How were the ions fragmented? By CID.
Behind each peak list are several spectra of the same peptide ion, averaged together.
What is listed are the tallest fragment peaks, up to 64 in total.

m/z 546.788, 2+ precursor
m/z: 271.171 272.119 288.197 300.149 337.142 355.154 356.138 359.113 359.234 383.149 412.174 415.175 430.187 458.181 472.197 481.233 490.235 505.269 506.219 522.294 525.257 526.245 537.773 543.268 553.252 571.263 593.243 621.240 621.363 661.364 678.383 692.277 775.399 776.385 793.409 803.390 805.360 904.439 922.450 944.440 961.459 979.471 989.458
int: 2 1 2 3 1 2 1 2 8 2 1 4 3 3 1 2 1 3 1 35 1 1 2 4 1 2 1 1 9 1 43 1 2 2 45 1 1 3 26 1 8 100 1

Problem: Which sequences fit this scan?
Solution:
1) IGEDGVYALR: 0.99

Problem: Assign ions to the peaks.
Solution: 288.20: y2; 359.23: y3; 522.29: y4; 621.36: y5; 678.38: y6; 793.41: y7; 922.45: y8; 979.47: y9; 490.24: y9++; 300.15: b3; 415.18: b4; 472.20: b5; 571.26: b6; 805.36: b8; 271.17: y2-NH3; 505.27: y4-NH3; 661.36: y6-NH3; 775.40: y7-H2O; 776.39: y7-NH3; 904.44: y8-H2O; 961.46: y9-H2O; 481.23: y9-H2O++; 553.25: b6-H2O; 543.27: a6; 537.77: precursor-H2O++; 272.12: internal DGV; 359.11: internal GEDG

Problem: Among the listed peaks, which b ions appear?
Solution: b3, b4, b5, b6 and b8.

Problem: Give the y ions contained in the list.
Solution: y2, y3, y4, y5, y6, y7, y8 and y9.

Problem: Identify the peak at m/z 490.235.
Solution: m/z 490.235 is y9++: the last 9 residues (GEDGVYALR), charge 2+.